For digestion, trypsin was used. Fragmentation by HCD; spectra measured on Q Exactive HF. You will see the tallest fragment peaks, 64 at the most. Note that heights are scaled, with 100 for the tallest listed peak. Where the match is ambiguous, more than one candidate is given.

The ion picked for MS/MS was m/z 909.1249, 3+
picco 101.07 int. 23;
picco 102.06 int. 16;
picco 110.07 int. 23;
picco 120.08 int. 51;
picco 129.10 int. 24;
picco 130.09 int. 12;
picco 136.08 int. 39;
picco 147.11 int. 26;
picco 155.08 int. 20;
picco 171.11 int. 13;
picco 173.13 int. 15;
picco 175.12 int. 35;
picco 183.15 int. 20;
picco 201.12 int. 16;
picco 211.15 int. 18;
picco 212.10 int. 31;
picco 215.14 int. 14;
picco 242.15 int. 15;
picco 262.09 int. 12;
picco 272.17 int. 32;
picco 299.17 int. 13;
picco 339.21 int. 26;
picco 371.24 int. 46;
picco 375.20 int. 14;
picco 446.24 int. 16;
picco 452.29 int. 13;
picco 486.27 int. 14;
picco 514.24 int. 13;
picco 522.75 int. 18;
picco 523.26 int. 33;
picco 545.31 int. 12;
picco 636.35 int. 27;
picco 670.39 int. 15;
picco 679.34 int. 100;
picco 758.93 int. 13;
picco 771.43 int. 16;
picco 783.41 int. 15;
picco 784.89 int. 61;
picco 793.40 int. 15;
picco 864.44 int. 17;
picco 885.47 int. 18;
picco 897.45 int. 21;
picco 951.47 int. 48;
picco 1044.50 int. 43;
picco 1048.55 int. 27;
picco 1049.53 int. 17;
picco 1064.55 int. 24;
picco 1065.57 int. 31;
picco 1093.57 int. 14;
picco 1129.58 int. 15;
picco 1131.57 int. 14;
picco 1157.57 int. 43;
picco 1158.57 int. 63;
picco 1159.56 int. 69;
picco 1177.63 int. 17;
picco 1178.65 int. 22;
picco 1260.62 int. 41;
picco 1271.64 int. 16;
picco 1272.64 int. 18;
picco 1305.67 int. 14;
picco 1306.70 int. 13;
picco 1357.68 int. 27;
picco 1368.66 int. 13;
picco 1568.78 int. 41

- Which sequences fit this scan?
  GTNHLLFNM(+15.99)LPGGPPDYNTALDVPR
Conf.: 99%

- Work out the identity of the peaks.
  110.07: immonium H, 120.08: immonium F, 136.08: immonium Y, 155.08: internal PG, 175.12: y1, 183.15: internal LP-CO, 211.15: internal LP, 212.10: internal PGG, 262.09: internal NM(+15.99), 272.17: y2, 371.24: y3, 375.20: internal LFN, 486.27: y4, 514.24: b9-NH3^2, 522.75: b9^2, 523.26: b5, 636.35: b6, 670.39: y6, 679.34: y12^2, 771.43: y7, 783.41: b7, 784.89: y15^2, 885.47: y8, 897.45: b8, 1044.50: b9, 1048.55: y9, 1129.58: a10, 1157.57: b10, 1158.57: y21^2, 1260.62: y11, 1357.68: y12, 1368.66: b13, 1568.78: y15

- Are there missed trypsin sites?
  No missed sites.

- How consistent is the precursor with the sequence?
  That is an error of +7.3 ppm, since the calculated m/z is 909.1183.

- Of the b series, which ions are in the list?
  b5, b6, b7, b8, b9, b10 and b13.

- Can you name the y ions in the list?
  y1, y2, y3, y4, y6, y7, y8, y9, y11, y12, y15 and y21.